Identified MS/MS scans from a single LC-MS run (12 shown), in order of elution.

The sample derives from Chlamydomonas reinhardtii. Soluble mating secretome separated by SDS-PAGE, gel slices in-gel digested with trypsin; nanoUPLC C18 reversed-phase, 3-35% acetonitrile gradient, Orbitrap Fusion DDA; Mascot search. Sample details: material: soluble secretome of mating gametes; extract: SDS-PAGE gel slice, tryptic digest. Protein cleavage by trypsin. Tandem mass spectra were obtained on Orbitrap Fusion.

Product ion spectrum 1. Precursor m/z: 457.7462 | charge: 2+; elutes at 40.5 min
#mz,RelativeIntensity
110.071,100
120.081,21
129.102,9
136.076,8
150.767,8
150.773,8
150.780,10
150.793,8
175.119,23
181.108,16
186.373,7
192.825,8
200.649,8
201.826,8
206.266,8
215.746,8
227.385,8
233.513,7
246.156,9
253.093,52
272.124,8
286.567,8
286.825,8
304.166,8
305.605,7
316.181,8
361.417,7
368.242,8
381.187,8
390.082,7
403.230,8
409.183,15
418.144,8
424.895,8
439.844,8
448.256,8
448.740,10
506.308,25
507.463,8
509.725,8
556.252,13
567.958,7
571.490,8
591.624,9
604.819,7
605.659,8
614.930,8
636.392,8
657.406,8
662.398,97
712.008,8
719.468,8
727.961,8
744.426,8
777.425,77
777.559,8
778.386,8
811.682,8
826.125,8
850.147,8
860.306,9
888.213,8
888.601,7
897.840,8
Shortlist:
* HDGVFIAR [secure]
Interpreted peaks:
- imm H, 110.07
- y6, 662.40
- y7, 777.43
- b2, 253.09
- y4, 506.31
- y1, 175.12
- imm F, 120.08
- b4, 409.18
- b5, 556.25
- precursor-H2O 2+, 448.74
- y2, 246.16
- internal GVF, 304.17
- a4, 381.19
- internal DGV, 272.12

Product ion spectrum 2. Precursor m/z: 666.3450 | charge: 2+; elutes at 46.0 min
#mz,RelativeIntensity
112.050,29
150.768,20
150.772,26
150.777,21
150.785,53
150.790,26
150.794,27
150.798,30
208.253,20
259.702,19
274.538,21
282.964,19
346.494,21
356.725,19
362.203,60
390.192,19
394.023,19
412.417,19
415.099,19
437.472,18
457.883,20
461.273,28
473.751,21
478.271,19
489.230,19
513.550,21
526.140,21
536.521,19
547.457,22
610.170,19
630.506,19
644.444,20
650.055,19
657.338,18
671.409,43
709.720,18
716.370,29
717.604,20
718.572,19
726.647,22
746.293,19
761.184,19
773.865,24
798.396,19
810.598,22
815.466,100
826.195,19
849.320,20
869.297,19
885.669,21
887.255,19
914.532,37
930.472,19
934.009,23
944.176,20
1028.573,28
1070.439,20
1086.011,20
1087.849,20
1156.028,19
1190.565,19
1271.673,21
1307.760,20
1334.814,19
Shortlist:
* TSDGGVGSPLVQSK [probable]
Interpreted peaks:
- y8, 815.47
- y3, 362.20
- y6, 671.41
- y9, 914.53
- y4, 461.27
- y11, 1028.57
- precursor-H2O 2+, 657.34

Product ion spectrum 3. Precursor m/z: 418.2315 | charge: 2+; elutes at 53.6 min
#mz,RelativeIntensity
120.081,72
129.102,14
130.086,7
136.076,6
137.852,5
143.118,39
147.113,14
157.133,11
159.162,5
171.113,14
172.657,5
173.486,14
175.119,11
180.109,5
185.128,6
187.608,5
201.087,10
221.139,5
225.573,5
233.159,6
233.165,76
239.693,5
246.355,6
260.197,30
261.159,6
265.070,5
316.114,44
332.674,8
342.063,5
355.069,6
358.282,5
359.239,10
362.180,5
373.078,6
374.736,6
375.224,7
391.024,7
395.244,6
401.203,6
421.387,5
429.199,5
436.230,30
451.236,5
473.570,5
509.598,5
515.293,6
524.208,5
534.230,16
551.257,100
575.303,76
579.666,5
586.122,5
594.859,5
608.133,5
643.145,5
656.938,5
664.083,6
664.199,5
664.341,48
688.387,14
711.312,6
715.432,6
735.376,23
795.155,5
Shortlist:
* FIAEDIK [probable]
Interpreted peaks:
- a2, 233.17
- y5, 575.30
- imm F, 120.08
- internal AED, 316.11
- y2, 260.20
- y1-H2O, 129.10
- y1, 147.11
- y6, 688.39
- y3, 375.22
- y1-NH3, 130.09
- b2, 261.16
- internal IAED, 429.20

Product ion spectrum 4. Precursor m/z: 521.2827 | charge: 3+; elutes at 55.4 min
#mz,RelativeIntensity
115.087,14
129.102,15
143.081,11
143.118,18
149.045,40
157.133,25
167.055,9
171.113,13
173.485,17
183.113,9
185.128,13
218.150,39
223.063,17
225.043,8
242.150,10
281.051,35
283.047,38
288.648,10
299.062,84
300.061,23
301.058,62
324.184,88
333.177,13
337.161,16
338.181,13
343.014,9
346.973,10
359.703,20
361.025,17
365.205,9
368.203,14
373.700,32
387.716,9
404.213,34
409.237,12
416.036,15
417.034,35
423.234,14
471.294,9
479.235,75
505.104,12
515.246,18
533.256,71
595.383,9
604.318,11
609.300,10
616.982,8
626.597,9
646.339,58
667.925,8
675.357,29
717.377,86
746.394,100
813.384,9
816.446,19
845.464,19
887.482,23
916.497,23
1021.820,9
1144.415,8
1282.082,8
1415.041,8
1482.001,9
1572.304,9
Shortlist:
* AAAHQPVAVAIEADAK [secure]
Interpreted peaks:
- b8, 746.39
- y7, 717.38
- b5, 479.24
- y5, 533.26
- y6, 646.34
- y2, 218.15
- y4, 404.21
- b8 2+, 373.70
- b7, 675.36
- internal AI-CO, 157.13
- b10, 916.50
- y9, 887.48
- y8, 816.45
- b9, 845.46
- y5-H2O, 515.25
- internal VA-CO, 143.12
- internal AHQ, 337.16
- y1-H2O, 129.10
- a2, 115.09
- b9 2+, 423.23
- b7 2+, 338.18
- y3, 333.18
- internal VA, 171.11
- internal AI, 185.13
- b2, 143.08
- internal AVA, 242.15
- b6 2+, 288.65

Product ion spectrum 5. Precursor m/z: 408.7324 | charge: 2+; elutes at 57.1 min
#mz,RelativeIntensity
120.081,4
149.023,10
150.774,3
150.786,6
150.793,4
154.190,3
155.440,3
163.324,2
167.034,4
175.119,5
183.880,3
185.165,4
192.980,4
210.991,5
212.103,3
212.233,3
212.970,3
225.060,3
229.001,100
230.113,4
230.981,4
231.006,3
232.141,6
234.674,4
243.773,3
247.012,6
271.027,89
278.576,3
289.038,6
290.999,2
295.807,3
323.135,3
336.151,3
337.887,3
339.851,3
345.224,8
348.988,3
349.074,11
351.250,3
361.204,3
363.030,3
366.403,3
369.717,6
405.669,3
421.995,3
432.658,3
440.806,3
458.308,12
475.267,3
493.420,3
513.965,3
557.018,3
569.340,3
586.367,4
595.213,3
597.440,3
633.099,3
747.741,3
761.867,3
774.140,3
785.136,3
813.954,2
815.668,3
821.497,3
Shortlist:
* (ac)-STQILGR [probable]
Interpreted peaks:
- y4, 458.31
- y3, 345.22
- y2, 232.14
- y1, 175.12
- y5, 586.37
- y5-NH3, 569.34

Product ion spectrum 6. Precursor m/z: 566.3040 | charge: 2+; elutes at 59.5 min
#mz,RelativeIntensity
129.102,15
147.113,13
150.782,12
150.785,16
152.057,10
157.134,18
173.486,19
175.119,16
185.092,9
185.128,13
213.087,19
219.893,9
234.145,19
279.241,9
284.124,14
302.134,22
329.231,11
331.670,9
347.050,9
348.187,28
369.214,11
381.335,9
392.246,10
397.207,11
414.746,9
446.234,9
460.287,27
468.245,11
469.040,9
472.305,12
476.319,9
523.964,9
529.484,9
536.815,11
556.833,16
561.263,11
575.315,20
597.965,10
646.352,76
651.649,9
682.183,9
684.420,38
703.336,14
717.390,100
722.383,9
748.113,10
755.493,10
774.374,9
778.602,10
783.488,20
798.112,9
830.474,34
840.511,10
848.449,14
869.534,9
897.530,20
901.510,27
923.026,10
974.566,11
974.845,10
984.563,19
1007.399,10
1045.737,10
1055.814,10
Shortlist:
* ETALAADALTR [secure]
Interpreted peaks:
- y7, 717.39
- y6, 646.35
- y8, 830.47
- y9, 901.51
- y4, 460.29
- b3, 302.13
- y5, 575.32
- b2-H2O, 213.09
- y1, 175.12
- b3-H2O, 284.12
- b4-H2O, 397.21
- b5-H2O, 468.25

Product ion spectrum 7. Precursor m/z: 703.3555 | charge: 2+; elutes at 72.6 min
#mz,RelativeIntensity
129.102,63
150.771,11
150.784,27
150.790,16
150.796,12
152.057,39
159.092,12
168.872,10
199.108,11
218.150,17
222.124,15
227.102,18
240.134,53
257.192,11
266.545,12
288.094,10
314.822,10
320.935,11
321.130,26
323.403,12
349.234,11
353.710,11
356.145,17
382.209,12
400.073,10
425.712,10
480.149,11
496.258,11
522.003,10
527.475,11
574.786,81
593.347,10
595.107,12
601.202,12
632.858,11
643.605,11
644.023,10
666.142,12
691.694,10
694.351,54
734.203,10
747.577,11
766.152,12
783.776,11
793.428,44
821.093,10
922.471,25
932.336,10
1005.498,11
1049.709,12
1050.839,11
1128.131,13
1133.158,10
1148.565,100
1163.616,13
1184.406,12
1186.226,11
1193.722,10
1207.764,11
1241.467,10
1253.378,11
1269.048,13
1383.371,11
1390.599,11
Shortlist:
* EKPEEPLSFMAK [probable]
Interpreted peaks:
- y10, 1148.57
- y10 2+, 574.79
- y1-H2O, 129.10
- precursor-H2O 2+, 694.35
- b2-H2O, 240.13
- y7, 793.43
- y8, 922.47
- y2, 218.15
- internal PEE, 356.15
- y4, 496.26

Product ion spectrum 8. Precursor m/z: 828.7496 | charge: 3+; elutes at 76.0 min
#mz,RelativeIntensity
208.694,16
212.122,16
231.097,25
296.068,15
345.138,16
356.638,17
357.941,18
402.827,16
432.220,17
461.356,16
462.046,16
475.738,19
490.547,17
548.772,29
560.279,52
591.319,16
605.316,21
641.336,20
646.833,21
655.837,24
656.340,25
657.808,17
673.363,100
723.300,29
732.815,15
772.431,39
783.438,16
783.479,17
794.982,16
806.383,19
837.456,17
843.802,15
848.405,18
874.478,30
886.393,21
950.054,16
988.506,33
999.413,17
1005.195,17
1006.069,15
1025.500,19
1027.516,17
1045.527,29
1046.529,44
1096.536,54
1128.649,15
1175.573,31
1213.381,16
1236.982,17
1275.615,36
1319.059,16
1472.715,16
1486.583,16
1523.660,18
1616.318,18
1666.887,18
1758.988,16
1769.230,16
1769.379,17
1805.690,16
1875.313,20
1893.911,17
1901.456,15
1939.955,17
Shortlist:
* AGQDIRPVGSDITEGDTVLQAGER [secure]
Interpreted peaks:
- y6, 673.36
- b11, 1096.54
- y5, 560.28
- y7, 772.43
- y12, 1275.62
- y9, 988.51
- y10, 1045.53
- b11 2+, 548.77
- y6-NH3, 656.34
- internal TE, 231.10
- b13 2+, 655.84
- b13-H2O 2+, 646.83
- b12 2+, 605.32
- b6, 641.34
- b16 2+, 806.38
- y10-H2O, 1027.52
- y4, 432.22
- b8, 837.46

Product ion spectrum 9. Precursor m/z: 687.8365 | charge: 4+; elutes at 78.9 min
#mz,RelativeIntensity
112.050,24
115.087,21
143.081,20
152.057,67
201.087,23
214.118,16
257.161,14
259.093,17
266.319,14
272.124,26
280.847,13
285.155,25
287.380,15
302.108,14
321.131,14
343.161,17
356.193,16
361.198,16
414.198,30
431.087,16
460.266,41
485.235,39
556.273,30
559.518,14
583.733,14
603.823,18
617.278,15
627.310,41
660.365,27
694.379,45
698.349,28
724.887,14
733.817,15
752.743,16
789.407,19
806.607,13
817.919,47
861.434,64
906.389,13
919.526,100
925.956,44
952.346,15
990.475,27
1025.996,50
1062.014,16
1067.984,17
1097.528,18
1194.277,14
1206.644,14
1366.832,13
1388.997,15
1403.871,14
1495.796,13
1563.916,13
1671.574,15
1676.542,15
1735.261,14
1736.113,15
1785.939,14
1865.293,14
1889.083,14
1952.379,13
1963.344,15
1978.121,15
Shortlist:
* AAEAAAAAAAEESGEEITADPKPHVWR [secure]
Interpreted peaks:
- y7, 919.53
- y15 2+, 861.43
- y18 2+, 1026.00
- y14 2+, 817.92
- y5, 694.38
- y16 2+, 925.96
- y3, 460.27
- b8, 627.31
- b6, 485.24
- b7, 556.27
- b5, 414.20
- b9, 698.35
- y11 2+, 660.37
- y17 2+, 990.48
- b3, 272.12
- internal AAAA, 285.16
- internal AE, 201.09
- a2, 115.09
- b2, 143.08
- y13 2+, 789.41
- y10 2+, 603.82
- b23-NH3 2+, 1067.98
- b4, 343.16
- internal EE, 259.09
- y2, 361.20
- internal AAA, 214.12
- y12 2+, 724.89
- y10, 1206.64

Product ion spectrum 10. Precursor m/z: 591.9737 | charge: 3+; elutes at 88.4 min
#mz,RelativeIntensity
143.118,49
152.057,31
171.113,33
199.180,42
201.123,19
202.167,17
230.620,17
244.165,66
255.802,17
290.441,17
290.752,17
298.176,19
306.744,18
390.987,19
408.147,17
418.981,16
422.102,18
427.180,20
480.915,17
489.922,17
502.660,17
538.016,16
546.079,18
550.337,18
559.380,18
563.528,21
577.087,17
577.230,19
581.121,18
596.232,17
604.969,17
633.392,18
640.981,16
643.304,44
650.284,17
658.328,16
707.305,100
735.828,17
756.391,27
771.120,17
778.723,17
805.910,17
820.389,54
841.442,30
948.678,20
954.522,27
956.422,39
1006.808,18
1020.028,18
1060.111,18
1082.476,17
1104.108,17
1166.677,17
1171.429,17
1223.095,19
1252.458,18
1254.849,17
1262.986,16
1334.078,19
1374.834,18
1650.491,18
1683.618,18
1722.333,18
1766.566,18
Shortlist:
* AVEVTVQNLIGSGM(ox)DPK [probable]
Interpreted peaks:
- y7, 707.31
- y2, 244.17
- y8, 820.39
- a2, 143.12
- y7-CH4SO, 643.30
- b2, 171.11
- b8, 841.44
- y8-CH4SO, 756.39
- b9, 954.52
- y6, 650.28

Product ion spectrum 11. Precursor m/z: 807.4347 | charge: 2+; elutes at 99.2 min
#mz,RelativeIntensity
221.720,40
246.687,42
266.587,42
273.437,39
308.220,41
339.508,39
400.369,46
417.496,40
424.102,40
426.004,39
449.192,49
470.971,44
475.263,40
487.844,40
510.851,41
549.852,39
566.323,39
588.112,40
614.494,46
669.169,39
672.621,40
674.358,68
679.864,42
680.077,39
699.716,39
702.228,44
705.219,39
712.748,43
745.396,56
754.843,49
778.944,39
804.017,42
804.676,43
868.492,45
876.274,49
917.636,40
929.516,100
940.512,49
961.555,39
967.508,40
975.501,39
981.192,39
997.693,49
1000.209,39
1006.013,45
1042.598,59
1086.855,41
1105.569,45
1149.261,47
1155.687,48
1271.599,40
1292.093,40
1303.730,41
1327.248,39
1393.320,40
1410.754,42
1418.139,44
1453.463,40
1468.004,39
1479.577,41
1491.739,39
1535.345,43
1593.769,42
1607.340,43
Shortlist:
* GNASEILALAGAAGSGVR [probable]
Interpreted peaks:
- y11, 929.52
- y8, 674.36
- y12, 1042.60
- y9, 745.40
- b10, 940.51
- y13, 1155.69
- y5, 475.26

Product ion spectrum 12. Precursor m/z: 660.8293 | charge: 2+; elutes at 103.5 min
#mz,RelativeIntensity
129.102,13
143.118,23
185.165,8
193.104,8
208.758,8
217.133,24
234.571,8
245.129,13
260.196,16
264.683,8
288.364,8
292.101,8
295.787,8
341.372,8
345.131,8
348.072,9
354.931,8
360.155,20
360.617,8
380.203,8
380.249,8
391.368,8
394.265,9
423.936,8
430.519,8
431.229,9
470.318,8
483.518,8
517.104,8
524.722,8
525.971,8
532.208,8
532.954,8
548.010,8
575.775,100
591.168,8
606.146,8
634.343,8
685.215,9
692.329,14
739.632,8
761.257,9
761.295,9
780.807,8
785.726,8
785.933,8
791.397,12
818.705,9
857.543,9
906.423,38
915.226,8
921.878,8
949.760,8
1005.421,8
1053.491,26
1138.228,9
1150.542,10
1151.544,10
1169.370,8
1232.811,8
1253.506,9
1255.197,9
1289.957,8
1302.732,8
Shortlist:
* GLPFDVMEGDIK [secure]
Interpreted peaks:
- y10 2+, 575.78
- y8, 906.42
- y9, 1053.49
- a2, 143.12
- internal PFD, 360.16
- y2, 260.20
- y6, 692.33
- y1-H2O, 129.10
- y7, 791.40
- y10 13C, 1151.54
- y10, 1150.54